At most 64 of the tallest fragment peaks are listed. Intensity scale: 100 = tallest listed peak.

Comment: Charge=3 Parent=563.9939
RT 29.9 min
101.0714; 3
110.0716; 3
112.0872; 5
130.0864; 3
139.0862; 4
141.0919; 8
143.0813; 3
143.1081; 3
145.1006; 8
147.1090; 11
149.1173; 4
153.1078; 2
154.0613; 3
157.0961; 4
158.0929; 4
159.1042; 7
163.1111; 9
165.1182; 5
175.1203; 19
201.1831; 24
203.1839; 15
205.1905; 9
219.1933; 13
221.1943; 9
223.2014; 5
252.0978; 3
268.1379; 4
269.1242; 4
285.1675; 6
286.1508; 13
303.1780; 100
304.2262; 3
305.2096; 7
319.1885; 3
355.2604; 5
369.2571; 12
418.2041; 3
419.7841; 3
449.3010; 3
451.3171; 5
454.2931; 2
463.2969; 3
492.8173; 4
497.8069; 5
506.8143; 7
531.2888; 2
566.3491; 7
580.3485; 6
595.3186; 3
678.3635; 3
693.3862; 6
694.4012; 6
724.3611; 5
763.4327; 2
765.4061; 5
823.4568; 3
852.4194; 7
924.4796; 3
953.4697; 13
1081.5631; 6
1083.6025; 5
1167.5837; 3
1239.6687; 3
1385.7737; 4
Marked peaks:
- y1 +R, 175.1203
- y2 +Q, 303.1780
- y3 +D, 418.2041
- y4 +L, 531.2888
- y5 +F, 678.3635
- y7 +SS, 852.4194
- y8 +T, 953.4697
- b1^2 +[iTRAQ8plex]-K[iTRAQ8plex], 369.2571
- b2^2 +T, 419.7841
- b3^2 +S, 463.2969
- b4^2 +S, 506.8143
- b5^2 +F, 580.3485
- b7^2 +LD, 694.4012
- y1-NH3, 158.0929
- y2-H2O, 285.1675
- y2-NH3, 286.1508
- b3-H2O^2, 454.2931
- b4-H2O^2, 497.8069
- Q immonium, 101.0714
- R-NH3 immonium, 112.0872
- intact tag, 305.2096
Proposed sequence: [iTRAQ8plex]-K[iTRAQ8plex]TSSFLDQR
Certainty: confident, 99%
Other contenders: nothing close
Chemical formula: C60[13C]14H124N20[15N]2O22; Monoisotopic mass: 1688.9671 Da; Mass error: -4.3 ppm; Bond coverage: 8 of 8; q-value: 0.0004; Observed mass: 1688.960 Da; Stretches of unproven order: none

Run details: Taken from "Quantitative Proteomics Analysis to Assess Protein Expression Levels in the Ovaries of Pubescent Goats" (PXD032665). Sampled organism(s): Capra hircus. Experimental condition: strain: Anhui white goat; material: ovary; itraq mix: prepubertal and pubertal ovaries. The proteins were cleaved with trypsin. Spectra from Q Exactive HF.